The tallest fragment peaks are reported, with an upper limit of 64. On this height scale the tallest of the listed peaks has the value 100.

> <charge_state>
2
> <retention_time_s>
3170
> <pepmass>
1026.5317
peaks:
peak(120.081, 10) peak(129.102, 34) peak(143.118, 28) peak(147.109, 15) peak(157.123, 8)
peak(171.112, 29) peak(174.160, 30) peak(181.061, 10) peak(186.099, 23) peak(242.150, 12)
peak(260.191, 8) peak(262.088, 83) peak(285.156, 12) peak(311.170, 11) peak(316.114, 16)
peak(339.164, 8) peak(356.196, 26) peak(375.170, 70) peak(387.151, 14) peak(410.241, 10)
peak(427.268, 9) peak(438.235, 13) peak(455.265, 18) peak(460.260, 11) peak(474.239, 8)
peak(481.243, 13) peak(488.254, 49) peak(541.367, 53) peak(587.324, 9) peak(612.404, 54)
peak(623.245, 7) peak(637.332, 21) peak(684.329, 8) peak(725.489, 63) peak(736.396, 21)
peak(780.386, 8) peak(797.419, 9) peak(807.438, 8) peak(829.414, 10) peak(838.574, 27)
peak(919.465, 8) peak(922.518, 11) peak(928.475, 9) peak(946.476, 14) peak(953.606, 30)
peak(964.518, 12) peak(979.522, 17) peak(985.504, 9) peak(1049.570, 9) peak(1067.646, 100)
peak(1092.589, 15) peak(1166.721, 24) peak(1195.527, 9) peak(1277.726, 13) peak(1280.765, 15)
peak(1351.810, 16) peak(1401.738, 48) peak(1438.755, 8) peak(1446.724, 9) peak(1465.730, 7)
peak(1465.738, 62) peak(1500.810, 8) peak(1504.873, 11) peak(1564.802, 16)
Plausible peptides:
1) NM[Oxidation]IIVPEM[Oxidation]IGSVVGVYNGK, near certain
Modified residues: oxidation on M2 and oxidation on M8 | Formula: C90H150N22O28S2 | Precursor error: +2.8 ppm | Matched intensity: 35% | Bond coverage: 8 of 18 | Observed mass: 2051.049 Da | Order not fixed by the main ion series: N1-M2, P6-I9, G10-V12, G14-V15, Y16-K19
Ion assignments: y(1)-18 (129.102); b(2) (262.088); b(3)-64 (311.170); b(3) (375.170); a(4) (460.260); y(4) (481.243); b(4) (488.254); b(5) (587.324); y(6) (637.332); y(7) (736.396); y(10) (979.522); y(14)-64 (1401.738); y(14) (1465.738); y(15)-64 (1500.810); y(15) (1564.802)

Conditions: The protease here was trypsin.